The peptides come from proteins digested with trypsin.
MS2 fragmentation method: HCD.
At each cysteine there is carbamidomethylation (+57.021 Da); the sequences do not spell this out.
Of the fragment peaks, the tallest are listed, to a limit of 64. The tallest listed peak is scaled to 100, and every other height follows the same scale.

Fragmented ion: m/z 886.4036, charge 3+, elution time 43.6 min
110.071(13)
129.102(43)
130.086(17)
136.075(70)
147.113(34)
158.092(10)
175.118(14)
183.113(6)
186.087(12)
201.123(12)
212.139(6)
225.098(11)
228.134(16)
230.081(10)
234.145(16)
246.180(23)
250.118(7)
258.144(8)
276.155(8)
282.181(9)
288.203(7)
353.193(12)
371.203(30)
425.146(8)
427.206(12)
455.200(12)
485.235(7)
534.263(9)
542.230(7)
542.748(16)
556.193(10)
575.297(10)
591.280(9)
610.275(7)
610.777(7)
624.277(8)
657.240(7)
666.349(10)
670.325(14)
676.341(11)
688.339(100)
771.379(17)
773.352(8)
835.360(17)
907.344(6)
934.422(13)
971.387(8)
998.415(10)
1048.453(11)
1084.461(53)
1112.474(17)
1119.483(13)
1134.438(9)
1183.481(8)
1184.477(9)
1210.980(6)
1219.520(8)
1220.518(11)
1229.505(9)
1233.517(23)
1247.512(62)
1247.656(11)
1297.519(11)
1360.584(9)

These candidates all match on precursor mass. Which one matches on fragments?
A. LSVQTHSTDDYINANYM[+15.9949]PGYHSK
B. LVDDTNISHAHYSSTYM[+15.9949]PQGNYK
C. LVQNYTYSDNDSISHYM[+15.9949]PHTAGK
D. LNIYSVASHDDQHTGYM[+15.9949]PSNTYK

Option A, LSVQTHSTDDYINANYM[+15.9949]PGYHSK. In terms of matched b and y ions, the counts are 14 for A, 2 for B, 1 for C and 2 for D.

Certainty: 0.99
Peaks accounted for:
| m/z | ion |
|---|---|
| 147.113 | y1 |
| 234.145 | y2 |
| 371.203 | y3 |
| 534.263 | y4 |
| 591.280 | y5 |
| 688.339 | y6 |
| 835.360 | y7 |
| 1112.474 | y9 |
| 201.123 | b2 |
| 666.349 | b6 |
| 485.235 | b9++ |
| 542.748 | b10++ |
| 624.277 | b11++ |
| 773.352 | b14++ |
| 129.102 | y1-H2O |
| 130.086 | y1-NH3 |
| 353.193 | y3-H2O |
| 670.325 | y6-H2O |
| 771.379 | y7-CH4SO |
| 1220.518 | y21-NH3++ |
| 183.113 | b2-H2O |
| 282.181 | b3-H2O |
| 1247.512 | b22-NH3++ |
| 158.092 | int NA-CO |
| 186.087 | int NA |
| 225.098 | int HS |
| 228.134 | int VQ |
| 425.146 | int NYM[+15.9949] |
| 455.200 | int PGYH |
| 542.230 | int PGYHS |
| 110.071 | imm H |
| 136.075 | imm Y |